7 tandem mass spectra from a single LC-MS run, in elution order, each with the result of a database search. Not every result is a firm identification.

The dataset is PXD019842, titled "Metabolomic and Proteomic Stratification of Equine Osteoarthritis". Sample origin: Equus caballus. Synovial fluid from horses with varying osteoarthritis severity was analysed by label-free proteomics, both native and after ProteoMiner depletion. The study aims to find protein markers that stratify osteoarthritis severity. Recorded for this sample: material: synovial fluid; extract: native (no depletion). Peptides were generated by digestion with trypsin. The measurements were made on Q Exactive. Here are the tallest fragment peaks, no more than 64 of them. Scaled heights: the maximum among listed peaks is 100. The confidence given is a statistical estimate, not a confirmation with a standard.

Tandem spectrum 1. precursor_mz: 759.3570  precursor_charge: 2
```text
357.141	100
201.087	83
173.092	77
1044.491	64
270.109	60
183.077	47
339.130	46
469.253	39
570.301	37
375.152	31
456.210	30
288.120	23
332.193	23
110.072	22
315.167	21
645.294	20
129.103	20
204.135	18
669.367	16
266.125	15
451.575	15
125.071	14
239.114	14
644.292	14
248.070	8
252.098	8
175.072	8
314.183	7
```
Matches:
  (+26.02)-SSSSVSC(+57.02)QVTHQGK [90%]
Bond coverage: 9 of 13; Protein: Immmunoglobulin lambda light chain variable region (IGL, A0A0A1E6M0); Position in protein: 212-225; Stretches of unproven order: S1-S2, S6-Q8, G13-K14
Assigned peaks: 110.072 (Imm-H); 129.103 (y1-H2O); 173.092 (a2); 175.072 (SS internal); 183.077 (b2-H2O); 201.087 (b2); 204.135 (y2); 239.114 (TH internal); 248.070 (SC(+57.02) internal); 266.125 (HQ internal); 270.109 (b3-H2O); 288.120 (b3); 314.183 (y3-H2O); 315.167 (y3-NH3); 332.193 (y3); 357.141 (b4-H2O); 375.152 (b4); 456.210 (b5-H2O); 469.253 (y4); 570.301 (y5); 669.367 (y6); 1044.491 (y9)

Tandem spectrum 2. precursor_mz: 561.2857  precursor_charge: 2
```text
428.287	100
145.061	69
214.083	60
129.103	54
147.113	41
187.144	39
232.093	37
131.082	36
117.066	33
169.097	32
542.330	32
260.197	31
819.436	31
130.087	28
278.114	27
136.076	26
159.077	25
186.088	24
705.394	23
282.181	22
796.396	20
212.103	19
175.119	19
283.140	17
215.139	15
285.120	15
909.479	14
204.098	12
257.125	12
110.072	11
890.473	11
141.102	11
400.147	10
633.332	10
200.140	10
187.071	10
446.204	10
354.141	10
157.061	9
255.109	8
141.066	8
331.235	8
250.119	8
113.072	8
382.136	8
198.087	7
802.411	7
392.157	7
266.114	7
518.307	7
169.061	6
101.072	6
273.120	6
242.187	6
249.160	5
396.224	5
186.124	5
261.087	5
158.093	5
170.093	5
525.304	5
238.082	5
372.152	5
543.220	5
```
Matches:
  SGSANYNPALK [99%]
Molecular formula: C48H76N14O17; Bond coverage: 9 of 10; Stretches of unproven order: S1-G2
Assigned peaks: 117.066 (a2); 129.103 (y1-H2O); 130.087 (y1-NH3); 131.082 (SA-CO internal); 136.076 (Imm-Y); 141.066 (SA-H2O internal); 141.102 (PA-CO internal); 145.061 (b2); 147.113 (y1); 158.093 (AN-CO internal); 159.077 (SA internal); 169.097 (PA internal); 186.088 (AN internal); 204.098 (a3); 212.103 (NP internal); 214.083 (b3-H2O); 232.093 (b3); 242.187 (y2-H2O); 250.119 (NY-CO internal); 255.109 (SAN-H2O internal); 260.197 (y2); 273.120 (SAN internal); 278.114 (NY internal); 282.181 (PAL internal); 283.140 (NPA internal); 285.120 (b4-H2O); 331.235 (y3); 392.157 (NYN internal); 396.224 (NPAL internal); 400.147 (b5-NH3); 428.287 (y4); 446.204 (YNPA internal); 525.304 (y5-NH3); 542.330 (y5); 705.394 (y6); 802.411 (y7-NH3); 819.436 (y7); 890.473 (y8)

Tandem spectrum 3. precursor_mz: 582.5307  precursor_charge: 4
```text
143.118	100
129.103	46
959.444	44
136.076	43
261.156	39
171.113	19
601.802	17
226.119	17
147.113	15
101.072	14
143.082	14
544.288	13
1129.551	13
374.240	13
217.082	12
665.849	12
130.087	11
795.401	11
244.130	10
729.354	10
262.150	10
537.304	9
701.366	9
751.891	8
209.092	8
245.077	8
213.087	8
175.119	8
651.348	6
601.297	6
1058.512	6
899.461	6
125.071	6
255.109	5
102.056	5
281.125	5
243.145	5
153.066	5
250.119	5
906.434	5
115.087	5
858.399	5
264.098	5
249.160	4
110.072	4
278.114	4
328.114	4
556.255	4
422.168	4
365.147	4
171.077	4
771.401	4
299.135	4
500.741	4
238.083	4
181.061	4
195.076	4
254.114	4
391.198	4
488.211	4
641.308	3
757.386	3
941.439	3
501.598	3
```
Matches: unassigned

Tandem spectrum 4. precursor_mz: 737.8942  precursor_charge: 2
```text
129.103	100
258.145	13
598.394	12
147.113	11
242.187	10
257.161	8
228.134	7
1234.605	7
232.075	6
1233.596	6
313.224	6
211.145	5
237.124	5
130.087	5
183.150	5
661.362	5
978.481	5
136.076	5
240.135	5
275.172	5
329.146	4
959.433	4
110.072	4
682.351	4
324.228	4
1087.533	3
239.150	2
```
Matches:
  KIEARVSADEDLK isolated at M+1 [50%]
  KLWNLEYSFFK [10%]
More than one sequence is compatible with the scan.
Assigned peaks for the leading candidate: 129.103 (y1-H2O); 130.087 (y1-NH3); 147.113 (y1); 242.187 (b2)

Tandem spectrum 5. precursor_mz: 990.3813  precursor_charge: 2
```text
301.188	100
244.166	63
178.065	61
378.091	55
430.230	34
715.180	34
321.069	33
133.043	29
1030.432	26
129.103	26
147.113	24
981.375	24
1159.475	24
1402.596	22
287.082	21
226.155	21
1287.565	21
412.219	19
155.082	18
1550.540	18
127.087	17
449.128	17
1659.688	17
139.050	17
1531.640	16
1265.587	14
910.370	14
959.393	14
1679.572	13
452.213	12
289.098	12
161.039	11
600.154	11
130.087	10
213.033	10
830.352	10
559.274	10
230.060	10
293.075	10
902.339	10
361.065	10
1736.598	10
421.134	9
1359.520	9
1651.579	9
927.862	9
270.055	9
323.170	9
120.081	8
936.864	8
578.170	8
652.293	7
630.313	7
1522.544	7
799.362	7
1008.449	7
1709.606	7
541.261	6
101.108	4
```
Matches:
  C(+57.02)C(+57.02)GAEDKEAC(+57.02)FAEEGPK + a sodium ion in place of a proton (+21.982 Da) (site open) [90%]
Protein: Albumin (ALB, A0A3Q2I2E9); Position in protein: 618-634
Assigned peaks: 101.108 (Imm-K); 120.081 (Imm-F); 127.087 (GP-CO internal); 129.103 (y1-H2O); 130.087 (y1-NH3); 133.043 (a1); 147.113 (y1); 155.082 (GP internal); 226.155 (y2-H2O); 244.166 (y2); 289.098 (C(+57.02)GA internal); 293.075 (a2); 301.188 (y3); 321.069 (b2); 378.091 (b3); 412.219 (y4-H2O); 421.134 (a4); 430.230 (y4); 449.128 (b4); 578.170 (b5); 652.293 (y6); 799.362 (y7); 830.352 (y15^2); 910.370 (y16^2); 959.393 (y8); 981.375 (precursor-H2O^2); 1030.432 (y9); 1159.475 (y10); 1287.565 (y11); 1402.596 (y12); 1522.544 (a13); 1531.640 (y13); 1550.540 (b13); 1651.579 (a14); 1659.688 (y15); 1679.572 (b14); 1736.598 (b15)

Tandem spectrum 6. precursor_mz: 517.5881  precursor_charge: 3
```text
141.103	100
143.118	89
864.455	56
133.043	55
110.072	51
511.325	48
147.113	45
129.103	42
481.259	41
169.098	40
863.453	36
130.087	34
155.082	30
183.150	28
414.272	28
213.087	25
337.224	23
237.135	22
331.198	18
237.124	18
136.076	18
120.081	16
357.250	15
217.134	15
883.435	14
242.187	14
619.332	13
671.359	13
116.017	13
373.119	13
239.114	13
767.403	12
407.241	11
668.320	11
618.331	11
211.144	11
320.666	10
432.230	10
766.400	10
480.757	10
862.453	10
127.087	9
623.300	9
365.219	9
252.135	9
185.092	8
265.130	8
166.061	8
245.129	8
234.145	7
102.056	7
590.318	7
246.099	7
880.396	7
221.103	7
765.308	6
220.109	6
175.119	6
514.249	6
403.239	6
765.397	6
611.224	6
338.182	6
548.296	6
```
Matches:
  (+57.02)-IVHTC(+57.02)PDC(+57.02)PGPIK [40%]
  IVH(+57.02)TC(+57.02)PDC(+57.02)PGPIK [30%]
Too few site-determining ions to place the modification firmly.
Assigned peaks for the leading candidate: 110.072 (Imm-H); 129.103 (y1-H2O); 130.087 (y1-NH3); 133.043 (Imm-C(cam)); 143.118 (a1); 147.113 (y1); 242.187 (a2); 252.135 (PGP internal); 338.182 (VHT internal); 357.250 (y3); 365.219 (PGPI internal); 373.119 (C(+57.02)PD internal); 407.241 (b3); 414.272 (y4); 511.325 (y5); 668.320 (b5); 671.359 (y6); 880.396 (b7); 883.435 (y8)

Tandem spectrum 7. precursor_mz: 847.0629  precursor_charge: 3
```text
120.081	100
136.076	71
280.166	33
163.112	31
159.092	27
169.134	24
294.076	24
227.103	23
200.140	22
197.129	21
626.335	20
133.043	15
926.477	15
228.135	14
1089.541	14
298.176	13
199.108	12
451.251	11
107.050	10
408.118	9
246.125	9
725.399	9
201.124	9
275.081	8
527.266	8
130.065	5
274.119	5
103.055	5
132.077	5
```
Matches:
  VPVGC(+57.02)LVSNYFPEPVTVSWNC(+57.02)D [90%]
Molecular formula: C114H167N27O35S2; Bond coverage: 7 of 21; Protein: Immunoglobulin heavy constant mu (IGHM, H9GZQ9); Position in protein: 152-173; Stretches of unproven order: V1-P2, V3-L6, S8-N9, F11-W19, C21-D22
Assigned peaks: 120.081 (Imm-F); 133.043 (Imm-C(cam)); 136.076 (Imm-Y); 159.092 (Imm-W); 169.134 (a2); 197.129 (b2); 199.108 (PE-CO internal); 201.124 (VT internal); 227.103 (PE internal); 246.125 (SW-CO internal); 274.119 (SW internal); 275.081 (NC(+57.02) internal); 280.166 (PVT-H2O internal); 294.076 (y2); 298.176 (PVT internal); 408.118 (y3); 527.266 (PVGC(+57.02)L internal); 626.335 (b6); 725.399 (b7); 926.477 (b9); 1089.541 (b10)